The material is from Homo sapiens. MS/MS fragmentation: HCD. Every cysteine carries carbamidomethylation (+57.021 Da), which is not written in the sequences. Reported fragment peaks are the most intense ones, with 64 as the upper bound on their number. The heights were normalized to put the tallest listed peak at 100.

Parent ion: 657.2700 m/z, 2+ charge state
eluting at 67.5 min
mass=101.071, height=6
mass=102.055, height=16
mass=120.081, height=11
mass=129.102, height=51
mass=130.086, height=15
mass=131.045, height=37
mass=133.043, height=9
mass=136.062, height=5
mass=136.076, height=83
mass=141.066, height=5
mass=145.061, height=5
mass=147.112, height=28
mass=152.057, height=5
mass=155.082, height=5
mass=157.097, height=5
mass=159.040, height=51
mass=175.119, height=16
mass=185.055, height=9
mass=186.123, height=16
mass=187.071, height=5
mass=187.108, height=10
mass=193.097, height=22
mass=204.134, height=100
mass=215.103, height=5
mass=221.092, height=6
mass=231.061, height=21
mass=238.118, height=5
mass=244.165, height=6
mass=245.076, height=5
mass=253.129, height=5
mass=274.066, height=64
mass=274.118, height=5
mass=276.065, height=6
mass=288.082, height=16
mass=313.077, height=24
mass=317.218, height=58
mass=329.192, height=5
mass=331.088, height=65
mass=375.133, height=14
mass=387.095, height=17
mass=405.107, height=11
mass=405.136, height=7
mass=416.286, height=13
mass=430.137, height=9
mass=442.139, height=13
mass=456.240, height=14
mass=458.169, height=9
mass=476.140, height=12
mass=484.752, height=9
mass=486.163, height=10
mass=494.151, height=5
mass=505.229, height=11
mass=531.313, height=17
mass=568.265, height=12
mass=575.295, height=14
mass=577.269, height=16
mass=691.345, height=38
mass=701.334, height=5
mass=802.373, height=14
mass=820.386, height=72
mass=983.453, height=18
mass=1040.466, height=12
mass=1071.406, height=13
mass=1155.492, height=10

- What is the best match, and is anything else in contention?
  [+43.0058]-DDGYECDVLGK
Probability correct: 0.99
Could also be: none in contention

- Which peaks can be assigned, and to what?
  y1 at 147.112, y2 at 204.134, y3 at 317.218, y4 at 416.286, y5 at 531.313, y6 at 691.345, y7 at 820.386, y8 at 983.453, y9 at 1040.466, y10 at 1155.492, b1 at 159.040, b2 at 274.066, b3 at 331.088, b4 at 494.151, y1-H2O at 129.102, y1-NH3 at 130.086, y2-H2O at 186.123, y2-NH3 at 187.108, y7-H2O at 802.373, b3-H2O at 313.077, b4-H2O at 476.140, a1 at 131.045, internal GY-CO at 193.097, internal DV at 215.103, internal GY at 221.092, internal CD at 276.065, internal CDV at 375.133, internal ECD-H2O at 387.095, internal ECD at 405.107, imm. E at 102.055, imm. C(cam) at 133.043, imm. Y at 136.076

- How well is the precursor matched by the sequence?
  From the calculated m/z, 657.2693, an error of +1.0 ppm follows.

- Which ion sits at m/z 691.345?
  It is y6 at m/z 691.345: the last 6 residues (CDVLGK), charge 1+.

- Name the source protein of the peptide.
  TP53-binding protein 1 (TP53BP1, Q12888), residues 1520 to 1530.